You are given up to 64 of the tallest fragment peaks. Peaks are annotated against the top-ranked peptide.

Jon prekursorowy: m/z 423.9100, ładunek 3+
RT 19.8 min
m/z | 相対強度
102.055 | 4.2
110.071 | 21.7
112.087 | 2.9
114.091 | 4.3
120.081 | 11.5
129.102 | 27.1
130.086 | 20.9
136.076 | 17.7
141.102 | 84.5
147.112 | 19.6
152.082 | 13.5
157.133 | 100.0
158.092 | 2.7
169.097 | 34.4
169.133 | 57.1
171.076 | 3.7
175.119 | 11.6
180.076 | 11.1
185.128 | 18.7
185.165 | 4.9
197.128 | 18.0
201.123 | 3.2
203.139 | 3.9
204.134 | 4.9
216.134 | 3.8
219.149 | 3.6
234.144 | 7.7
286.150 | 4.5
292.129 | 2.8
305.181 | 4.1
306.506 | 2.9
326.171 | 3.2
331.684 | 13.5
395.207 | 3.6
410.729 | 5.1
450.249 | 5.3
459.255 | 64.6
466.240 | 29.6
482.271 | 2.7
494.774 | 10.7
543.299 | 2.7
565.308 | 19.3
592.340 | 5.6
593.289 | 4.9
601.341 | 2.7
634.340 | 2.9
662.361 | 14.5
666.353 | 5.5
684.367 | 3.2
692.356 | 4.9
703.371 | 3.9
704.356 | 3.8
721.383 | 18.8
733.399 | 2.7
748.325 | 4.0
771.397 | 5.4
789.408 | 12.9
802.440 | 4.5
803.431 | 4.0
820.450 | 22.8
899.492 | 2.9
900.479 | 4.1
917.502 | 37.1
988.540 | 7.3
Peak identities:
147.112: y1 +K
234.144: y2 +S
592.340: y5 +RTT
721.383: y6 +E
820.450: y7 +V
410.729: y7(2+)
917.502: y8 +P
459.255: y8(2+)
988.540: y9 +A
494.774: y9(2+)
543.299: y10(2+) +P
185.128: b2 +AL
129.102: y1-H2O
130.086: y1-NH3
216.134: y2-H2O
703.371: y6-H2O
704.356: y6-NH3
802.440: y7-H2O
803.431: y7-NH3
899.492: y8-H2O
900.479: y8-NH3
450.249: y8-H2O(2+)
157.133: a2
141.102: internal PA-CO
169.097: internal PA
169.133: internal PV-CO
197.128: internal PV
286.150: internal ER
326.171: internal PVE
482.271: internal PVER
684.367: internal PVERTT
102.055: imm. E
112.087: imm. R-NH3
Interpretation: ALPAPVERTTSK
Estimated probability: 99%
Next best: none
Mods: none
Chemical formula: C55H96N16O18
Monoisotopic mass: 1268.7089 Da
Mass error: -0.5 ppm
Matched intensity: 71%
Protein: Immunoglobulin heavy constant mu (IGHM, H9GZQ9)
Organism: Equus caballus

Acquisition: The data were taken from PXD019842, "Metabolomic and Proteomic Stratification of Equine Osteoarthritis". Source organism: Equus caballus. The enzyme used for digestion was trypsin. Data acquired on Q Exactive.